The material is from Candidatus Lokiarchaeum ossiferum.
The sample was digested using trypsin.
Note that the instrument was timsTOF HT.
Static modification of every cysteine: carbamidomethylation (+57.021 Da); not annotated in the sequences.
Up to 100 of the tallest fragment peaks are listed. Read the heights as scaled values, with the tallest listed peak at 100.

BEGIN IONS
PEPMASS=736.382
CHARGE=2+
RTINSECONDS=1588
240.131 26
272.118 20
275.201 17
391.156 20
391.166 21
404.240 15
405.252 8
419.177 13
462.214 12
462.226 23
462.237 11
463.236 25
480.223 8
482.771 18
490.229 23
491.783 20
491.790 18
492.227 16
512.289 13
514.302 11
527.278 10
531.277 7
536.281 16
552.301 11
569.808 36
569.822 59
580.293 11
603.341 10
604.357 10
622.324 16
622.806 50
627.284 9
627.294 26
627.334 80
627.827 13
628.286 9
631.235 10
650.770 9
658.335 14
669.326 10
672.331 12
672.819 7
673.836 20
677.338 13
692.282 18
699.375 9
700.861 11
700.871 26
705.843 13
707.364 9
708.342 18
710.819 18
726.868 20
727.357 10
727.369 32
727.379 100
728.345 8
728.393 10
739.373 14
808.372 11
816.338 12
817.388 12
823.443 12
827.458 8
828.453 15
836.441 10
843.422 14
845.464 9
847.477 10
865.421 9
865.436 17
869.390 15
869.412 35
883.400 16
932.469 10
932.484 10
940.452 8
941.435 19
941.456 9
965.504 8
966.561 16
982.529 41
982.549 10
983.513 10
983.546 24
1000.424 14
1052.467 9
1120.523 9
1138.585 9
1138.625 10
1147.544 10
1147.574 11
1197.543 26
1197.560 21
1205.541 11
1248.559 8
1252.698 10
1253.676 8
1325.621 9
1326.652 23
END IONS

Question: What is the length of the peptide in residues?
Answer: 13 residues long.

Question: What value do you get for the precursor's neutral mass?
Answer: 1470.749 Da. Working: subtract the proton mass 1.00728 from the m/z, then multiply by 2.

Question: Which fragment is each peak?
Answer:
y5 603.341
y7 +EL 845.464
y8 +H 982.529
y10 +GV 1138.625
y10^2+ 569.808
y11^2+ +D 627.334
y12^2+ +F 700.861
b4 391.156
b5 +V 490.229
b6 +H 627.284
b8 +EL 869.412
b9 +A 940.452
b11 +QE 1197.560
y4-18 514.302
y7-18 827.458
y7-17 828.453
y8-17 965.504
y8-18^2+ 482.771
parent-18^2+ 727.379

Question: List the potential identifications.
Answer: AFDGVHELAQEKK
Match confidence: 99%

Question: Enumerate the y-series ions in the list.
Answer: y5, y7, y8, y10, y11 and y12.